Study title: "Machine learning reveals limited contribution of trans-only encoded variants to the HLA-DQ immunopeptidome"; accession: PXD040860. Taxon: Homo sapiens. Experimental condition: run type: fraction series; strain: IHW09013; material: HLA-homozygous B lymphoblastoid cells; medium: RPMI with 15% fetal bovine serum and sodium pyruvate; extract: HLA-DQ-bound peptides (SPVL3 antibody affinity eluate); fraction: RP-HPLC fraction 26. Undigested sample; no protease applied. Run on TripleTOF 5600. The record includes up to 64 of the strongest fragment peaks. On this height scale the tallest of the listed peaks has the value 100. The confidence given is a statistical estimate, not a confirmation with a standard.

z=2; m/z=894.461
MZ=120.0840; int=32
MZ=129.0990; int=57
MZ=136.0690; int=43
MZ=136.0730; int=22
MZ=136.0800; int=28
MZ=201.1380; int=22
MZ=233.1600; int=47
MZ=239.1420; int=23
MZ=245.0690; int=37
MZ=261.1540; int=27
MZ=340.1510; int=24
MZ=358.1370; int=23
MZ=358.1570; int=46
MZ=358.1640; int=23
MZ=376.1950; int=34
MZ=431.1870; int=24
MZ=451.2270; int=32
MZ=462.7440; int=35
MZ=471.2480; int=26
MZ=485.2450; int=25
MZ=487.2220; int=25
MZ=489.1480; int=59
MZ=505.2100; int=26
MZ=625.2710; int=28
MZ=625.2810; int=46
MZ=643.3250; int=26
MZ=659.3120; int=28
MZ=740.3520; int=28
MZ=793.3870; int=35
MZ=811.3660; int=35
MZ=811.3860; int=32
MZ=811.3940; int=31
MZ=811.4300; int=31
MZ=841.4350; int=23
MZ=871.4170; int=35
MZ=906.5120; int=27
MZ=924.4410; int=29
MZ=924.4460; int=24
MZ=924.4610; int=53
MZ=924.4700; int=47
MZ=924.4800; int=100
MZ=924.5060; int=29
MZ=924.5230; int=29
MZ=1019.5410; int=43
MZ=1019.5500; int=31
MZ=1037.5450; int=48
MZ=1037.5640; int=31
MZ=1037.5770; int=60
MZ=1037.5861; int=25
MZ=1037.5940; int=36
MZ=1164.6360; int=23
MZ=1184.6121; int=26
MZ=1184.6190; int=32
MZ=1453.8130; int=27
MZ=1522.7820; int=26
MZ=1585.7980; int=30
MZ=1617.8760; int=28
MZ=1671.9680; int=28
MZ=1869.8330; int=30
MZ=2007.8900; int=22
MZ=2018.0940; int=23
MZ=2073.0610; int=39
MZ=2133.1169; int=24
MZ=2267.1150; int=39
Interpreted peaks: b7 = 740.3520, b8 +A = 811.3940, b9 +I = 924.4800, b9++ = 462.7440, b10 +I = 1037.5640, b11 +F = 1184.6190, y3-H2O = 358.1640, b8-H2O = 793.3870, b10-H2O = 1019.5500
Interpretation: EAEKNAPAIIFIDELD 90%
Modified residues: none | Chemical formula: C80H126N18O28 | Monoisotopic mass: 1786.8989 Da | Bonds covered: 5 of 15 | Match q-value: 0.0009 | Source protein: Transitional endoplasmic reticulum ATPase (VCP, P55072) | Position in protein: 292-307 | Observed mass: 1786.907 Da